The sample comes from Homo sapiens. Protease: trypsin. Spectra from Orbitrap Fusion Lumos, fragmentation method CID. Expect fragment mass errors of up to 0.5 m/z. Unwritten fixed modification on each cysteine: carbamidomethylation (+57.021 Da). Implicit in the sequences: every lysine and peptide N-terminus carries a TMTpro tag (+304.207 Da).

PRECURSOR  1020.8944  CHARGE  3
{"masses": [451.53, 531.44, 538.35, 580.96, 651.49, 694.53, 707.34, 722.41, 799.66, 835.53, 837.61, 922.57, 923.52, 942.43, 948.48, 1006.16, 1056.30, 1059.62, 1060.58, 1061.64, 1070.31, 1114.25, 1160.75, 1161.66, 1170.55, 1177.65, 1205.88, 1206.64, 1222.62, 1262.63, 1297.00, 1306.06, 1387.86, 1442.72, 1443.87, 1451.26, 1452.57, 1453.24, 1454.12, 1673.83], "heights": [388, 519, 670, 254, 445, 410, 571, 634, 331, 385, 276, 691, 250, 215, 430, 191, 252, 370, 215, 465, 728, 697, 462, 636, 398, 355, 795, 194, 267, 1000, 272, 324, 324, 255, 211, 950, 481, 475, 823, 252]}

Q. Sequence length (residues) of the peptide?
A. Residues: 22.

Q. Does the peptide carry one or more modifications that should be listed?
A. None to report.

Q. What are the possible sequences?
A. SLSDIQIVQVACGYYHSLALSK
How sure: firm, 99%

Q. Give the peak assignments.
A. 538.35 -> y2 | 580.96 -> b8++ | 651.49 -> y3 | 707.34 -> b4 | 722.41 -> y4 | 835.53 -> y5 | 837.61 -> y12++ | 922.57 -> y6 | 923.52 -> y6 isotope | 942.43 -> y14-NH3++ or y14-H2O++ | 948.48 -> b6 | 1059.62 -> y7 | 1060.58 -> y7 isotope | 1061.64 -> b7 | 1070.31 -> b16++ | 1160.75 -> b8 | 1170.55 -> b18++ | 1177.65 -> y18++ | 1205.88 -> b19++ | 1222.62 -> y8 | 1262.63 -> b20++ | 1297.00 -> b21-H2O++ or b21-NH3++ | 1306.06 -> b21++ | 1387.86 -> b10 | 1442.72 -> y10 | 1443.87 -> y10 isotope | 1673.83 -> y12

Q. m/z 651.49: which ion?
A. Ion: y3. m/z: 651.49. Corresponds to the last 3 residues (LSK), charge 1+.

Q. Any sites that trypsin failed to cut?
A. Count: 0.

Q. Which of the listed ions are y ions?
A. y2, y3, y4, y5, y6, y7, y8, y10, y12 and y18.

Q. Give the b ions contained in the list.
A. b4, b6, b7, b8, b10, b16, b18, b19, b20 and b21.